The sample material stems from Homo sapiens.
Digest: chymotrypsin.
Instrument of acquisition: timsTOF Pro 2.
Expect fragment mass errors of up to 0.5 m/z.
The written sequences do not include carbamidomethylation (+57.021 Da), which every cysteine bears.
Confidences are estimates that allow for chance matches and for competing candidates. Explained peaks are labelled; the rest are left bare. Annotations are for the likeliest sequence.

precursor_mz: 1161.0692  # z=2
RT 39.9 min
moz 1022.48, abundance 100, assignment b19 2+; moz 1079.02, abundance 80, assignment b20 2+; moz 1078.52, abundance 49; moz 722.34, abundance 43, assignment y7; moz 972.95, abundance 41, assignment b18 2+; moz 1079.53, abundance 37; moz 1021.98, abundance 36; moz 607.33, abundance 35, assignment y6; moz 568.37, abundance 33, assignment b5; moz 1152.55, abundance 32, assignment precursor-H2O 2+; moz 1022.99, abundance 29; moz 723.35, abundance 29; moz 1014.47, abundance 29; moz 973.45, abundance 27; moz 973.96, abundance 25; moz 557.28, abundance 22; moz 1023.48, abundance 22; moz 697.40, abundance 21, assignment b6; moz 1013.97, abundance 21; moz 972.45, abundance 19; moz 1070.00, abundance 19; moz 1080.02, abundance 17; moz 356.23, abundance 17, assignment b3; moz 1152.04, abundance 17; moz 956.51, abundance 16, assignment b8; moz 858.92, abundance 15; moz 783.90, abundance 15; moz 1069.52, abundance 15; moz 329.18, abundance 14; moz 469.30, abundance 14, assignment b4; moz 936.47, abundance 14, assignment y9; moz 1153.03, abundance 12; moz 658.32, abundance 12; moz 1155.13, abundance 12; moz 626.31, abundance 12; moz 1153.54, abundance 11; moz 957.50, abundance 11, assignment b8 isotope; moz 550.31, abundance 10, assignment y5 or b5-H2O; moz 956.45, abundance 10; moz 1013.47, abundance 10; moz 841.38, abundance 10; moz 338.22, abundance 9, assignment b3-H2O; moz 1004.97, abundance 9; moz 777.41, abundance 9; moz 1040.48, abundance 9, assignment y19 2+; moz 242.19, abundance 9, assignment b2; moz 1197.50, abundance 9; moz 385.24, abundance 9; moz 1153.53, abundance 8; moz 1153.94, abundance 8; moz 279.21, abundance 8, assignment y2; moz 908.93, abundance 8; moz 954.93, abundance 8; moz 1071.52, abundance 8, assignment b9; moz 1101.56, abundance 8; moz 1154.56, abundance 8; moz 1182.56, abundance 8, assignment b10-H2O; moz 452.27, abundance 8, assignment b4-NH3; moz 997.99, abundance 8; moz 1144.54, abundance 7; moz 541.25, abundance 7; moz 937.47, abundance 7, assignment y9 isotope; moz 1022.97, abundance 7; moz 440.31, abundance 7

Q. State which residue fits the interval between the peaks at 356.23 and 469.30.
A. It works out to 113.07, which fits leucine or isoleucine (L/I) (residue mass 113.08).

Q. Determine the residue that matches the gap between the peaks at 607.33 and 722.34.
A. Measured gap 115.01 versus residue mass 115.03: a match to aspartate (D).

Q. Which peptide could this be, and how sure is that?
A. {"QLNIVEMKDENATLDGGDVLF": "almost certain"}

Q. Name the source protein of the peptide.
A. N(G),N(G)-dimethylarginine dimethylaminohydrolase 1 (DDAH1, O94760), residues 113 to 133.

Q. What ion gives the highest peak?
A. Peak at m/z 1022.48, assigned b19 2+: the first 19 residues (QLNIVEMKDENATLDGGDV), charge 2+.

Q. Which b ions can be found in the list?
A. b2, b3, b4, b5, b6, b8, b9, b18, b19 and b20.